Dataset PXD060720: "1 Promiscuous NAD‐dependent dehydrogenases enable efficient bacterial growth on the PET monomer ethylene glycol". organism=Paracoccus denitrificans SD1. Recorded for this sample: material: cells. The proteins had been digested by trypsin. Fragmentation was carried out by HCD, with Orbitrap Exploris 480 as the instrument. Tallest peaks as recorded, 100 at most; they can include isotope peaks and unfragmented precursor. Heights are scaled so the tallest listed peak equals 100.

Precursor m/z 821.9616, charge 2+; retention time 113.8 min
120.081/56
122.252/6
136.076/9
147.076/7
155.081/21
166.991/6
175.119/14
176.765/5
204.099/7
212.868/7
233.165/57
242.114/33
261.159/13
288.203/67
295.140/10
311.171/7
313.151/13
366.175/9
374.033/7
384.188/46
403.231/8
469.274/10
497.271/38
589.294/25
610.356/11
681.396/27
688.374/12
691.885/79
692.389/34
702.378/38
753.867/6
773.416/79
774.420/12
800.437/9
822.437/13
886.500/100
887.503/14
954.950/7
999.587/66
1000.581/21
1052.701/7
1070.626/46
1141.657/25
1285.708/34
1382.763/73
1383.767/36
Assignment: LFPGSAALLALADDLR (confidence 0.99)
Mods: none
Theoretical neutral mass: 1641.9090 Da
Precursor mass error: -0.2 ppm
Share of listed intensity explained: 85%
Cleavages seen: 12 of 15
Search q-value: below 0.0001
Protein: Thymidine kinase (tdk, A1B2U7)
Organism: Paracoccus denitrificans
Neutral mass: 1641.909 Da
Annotated peaks:
175.119 y1 +R
288.203 y2 +L
403.231 y3 +D
589.294 y5 +AD
702.378 y6 +L
773.416 y7 +A
886.500 y8 +L
999.587 y9 +L
1070.626 y10 +A
1141.657 y11 +A
1285.708 y13 +GS
1382.763 y14 +P
691.885 y14 2+
261.159 b2 +LF
233.165 a2
155.081 int(PG)
242.114 int(PGS)
313.151 int(PGSA)
384.188 int(PGSAA)
497.271 int(PGSAAL)
120.081 imm. F
692.389 y14 2+ iso1
774.420 y7 iso1
887.503 y8 iso1
1000.581 y9 iso1
1383.767 y14 iso1